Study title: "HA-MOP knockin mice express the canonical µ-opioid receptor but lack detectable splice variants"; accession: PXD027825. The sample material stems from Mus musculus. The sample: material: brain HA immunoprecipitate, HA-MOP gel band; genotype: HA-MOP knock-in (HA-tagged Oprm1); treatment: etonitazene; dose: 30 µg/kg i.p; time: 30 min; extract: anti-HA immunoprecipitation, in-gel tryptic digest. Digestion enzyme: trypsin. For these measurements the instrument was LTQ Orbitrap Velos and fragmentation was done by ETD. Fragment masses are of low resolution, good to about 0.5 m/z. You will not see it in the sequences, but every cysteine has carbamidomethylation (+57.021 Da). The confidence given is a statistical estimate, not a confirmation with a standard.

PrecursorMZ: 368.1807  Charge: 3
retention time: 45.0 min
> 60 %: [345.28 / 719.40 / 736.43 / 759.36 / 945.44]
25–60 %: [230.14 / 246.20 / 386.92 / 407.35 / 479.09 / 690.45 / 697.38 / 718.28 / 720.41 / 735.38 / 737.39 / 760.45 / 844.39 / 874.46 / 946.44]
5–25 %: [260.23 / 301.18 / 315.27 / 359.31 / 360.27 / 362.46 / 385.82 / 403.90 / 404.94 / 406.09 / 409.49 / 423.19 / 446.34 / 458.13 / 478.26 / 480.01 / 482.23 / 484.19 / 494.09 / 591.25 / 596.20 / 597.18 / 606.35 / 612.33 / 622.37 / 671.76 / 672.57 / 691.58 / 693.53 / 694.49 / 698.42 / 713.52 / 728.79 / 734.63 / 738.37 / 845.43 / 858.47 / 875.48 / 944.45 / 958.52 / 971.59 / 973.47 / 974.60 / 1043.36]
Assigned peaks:
- z2, 230.14
- z3, 345.28
- z4, 482.23
- z5, 596.20
- z6, 697.38
- z7, 844.39
- z7^2+, 423.19
- c2, 260.23
- c3, 407.35
- c5, 622.37
- c6, 759.36
- c7, 874.46
- c8, 945.44
Proposed peptide: ELFTNHDAR
Assignment confidence: almost certain
Next best: none in contention
Elemental formula: C47H71N15O16
Precursor error: -0.0 ppm
Intensity explained: 34%
Backbone bonds with an ion: 7 of 8
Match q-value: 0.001
Protein: Breast cancer anti-estrogen resistance protein 3 homolog (Bcar3, Q9QZK2)
Position in protein: 537-545
Protein's organism: Mus musculus
Stretches of unproven order: E1-L2